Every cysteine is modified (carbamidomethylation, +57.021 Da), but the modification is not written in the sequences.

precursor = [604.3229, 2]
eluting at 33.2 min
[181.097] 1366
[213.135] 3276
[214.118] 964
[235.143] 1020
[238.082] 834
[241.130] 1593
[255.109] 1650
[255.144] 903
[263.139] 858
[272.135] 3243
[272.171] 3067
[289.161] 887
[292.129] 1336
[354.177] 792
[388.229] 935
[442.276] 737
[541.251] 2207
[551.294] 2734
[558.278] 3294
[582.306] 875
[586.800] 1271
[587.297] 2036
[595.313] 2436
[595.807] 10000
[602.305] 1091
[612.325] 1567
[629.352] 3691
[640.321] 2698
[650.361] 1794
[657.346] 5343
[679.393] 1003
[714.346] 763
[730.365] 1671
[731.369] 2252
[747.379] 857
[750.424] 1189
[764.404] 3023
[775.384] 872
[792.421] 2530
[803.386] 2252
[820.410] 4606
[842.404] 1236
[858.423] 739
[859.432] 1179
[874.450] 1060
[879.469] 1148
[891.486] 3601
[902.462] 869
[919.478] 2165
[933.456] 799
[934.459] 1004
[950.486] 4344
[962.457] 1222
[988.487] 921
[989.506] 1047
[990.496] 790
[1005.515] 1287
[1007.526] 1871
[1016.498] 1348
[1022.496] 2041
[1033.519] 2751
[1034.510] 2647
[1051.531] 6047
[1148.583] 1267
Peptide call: RTWNVYVNR
Probability: 0.99
Formula: C54H82N18O14
Intensity explained: 62%
From protein: Histone H2B (LMXM_09_1340, E9AMY6)
Protein's organism: Leishmania mexicana
Observed mass: 1206.631 Da
Residues whose order the peaks leave open: none
Annotation: 214.118 -> internal NV, 235.143 -> internal VY-CO, 241.130 -> b2-NH3+, 263.139 -> internal VY, 272.135 -> y2-NH3+, 289.161 -> y2+, 388.229 -> y3+, 541.251 -> b4-NH3+, 551.294 -> y4+, 558.278 -> b4+, 595.313 -> precursor-H2O++, 595.807 -> precursor-NH3++, 629.352 -> a5+, 640.321 -> b5-NH3+, 650.361 -> y5+, 657.346 -> b5+, 747.379 -> y6-NH3+, 764.404 -> y6+, 803.386 -> b6-NH3+, 820.410 -> b6+, 891.486 -> a7+, 919.478 -> b7+, 933.456 -> y7-NH3+, 950.486 -> y7+, 1016.498 -> b8-NH3+, 1033.519 -> b8+, 1034.510 -> y8-NH3+, 1051.531 -> y8+

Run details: organism=Leishmania mexicana MHOM/GT/2001/U1103. Conditions of this sample: strain: MHOM/GT/2001/U1103 Cas9 T7; material: flagellar skeletons (axonemes) of promastigotes; genotype: parental (Cas9 T7); extract: detergent- and salt-insoluble flagellar skeleton fraction. Cleavage enzyme: trypsin. Acquisition: HCD on Q Exactive.